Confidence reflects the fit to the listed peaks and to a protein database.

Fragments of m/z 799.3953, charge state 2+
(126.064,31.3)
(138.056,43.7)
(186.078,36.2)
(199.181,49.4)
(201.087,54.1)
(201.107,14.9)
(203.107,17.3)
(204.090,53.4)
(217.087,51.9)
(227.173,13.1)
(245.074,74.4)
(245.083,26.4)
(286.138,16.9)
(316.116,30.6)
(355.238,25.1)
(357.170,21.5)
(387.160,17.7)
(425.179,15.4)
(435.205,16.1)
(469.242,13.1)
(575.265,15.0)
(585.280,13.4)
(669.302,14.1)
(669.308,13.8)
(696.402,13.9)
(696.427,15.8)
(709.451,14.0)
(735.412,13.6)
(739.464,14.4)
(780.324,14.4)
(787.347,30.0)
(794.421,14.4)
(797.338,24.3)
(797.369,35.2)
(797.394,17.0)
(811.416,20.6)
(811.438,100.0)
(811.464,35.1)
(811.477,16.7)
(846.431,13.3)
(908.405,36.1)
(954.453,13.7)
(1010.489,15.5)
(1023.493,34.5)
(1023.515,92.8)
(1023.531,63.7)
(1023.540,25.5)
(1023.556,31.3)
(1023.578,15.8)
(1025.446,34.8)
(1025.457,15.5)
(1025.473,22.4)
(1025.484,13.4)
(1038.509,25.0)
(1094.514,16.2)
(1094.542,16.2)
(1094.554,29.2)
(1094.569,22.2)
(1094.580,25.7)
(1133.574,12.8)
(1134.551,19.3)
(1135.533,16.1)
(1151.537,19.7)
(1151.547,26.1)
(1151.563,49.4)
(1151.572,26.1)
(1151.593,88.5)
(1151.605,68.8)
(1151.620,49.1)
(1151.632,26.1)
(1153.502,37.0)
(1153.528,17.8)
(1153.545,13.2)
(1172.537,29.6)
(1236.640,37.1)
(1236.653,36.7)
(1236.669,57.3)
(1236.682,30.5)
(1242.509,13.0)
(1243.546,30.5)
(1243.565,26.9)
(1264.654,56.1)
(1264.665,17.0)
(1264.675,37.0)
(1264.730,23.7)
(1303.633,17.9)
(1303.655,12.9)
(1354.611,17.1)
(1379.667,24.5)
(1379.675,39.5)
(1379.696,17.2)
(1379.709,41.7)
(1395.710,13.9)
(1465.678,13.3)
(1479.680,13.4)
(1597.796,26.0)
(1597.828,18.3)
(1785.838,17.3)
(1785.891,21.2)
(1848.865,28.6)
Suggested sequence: LLQANRDPDAGIDEA (very high)
Modifications: none
Chemical formula: C66H108N20O26
Monoisotopic mass: 1596.7744 Da
Error: +1.1 ppm
Bonds covered: 10 of 14
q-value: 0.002
Source protein: Annexin A5 (ANXA5, P08758)
Residues: 156-170
Observed mass: 1596.776 Da
Stretches of unproven order: N5-R6, P8-D9, E14-A15
Marked peaks: 199.181 (a2), 201.087 (y2-H2O), 227.173 (b2), 286.138 (int(GID)), 316.116 (y3-H2O), 355.238 (b3), 575.265 (y6), 696.427 (b6), 787.347 (y8), 794.421 (b7-NH3), 811.438 (b7), 1023.515 (b9), 1094.554 (b10), 1133.574 (b11-H2O), 1134.551 (b11-NH3), 1151.572 (b11), 1172.537 (y11), 1236.669 (a12), 1243.546 (y12), 1264.665 (b12), 1354.611 (y13-NH3), 1379.696 (b13)

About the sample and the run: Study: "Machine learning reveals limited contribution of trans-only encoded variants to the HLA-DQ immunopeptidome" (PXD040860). Sample: Homo sapiens. The sample: run type: fraction series; strain: IHW09100; material: HLA-homozygous B lymphoblastoid cells; medium: RPMI with 15% fetal bovine serum and sodium pyruvate; extract: HLA-DQ-bound peptides (SPVL3 antibody affinity eluate); fraction: RP-HPLC fraction 18. No protease step here; the peptides were measured undigested. Instrument: TripleTOF 5600.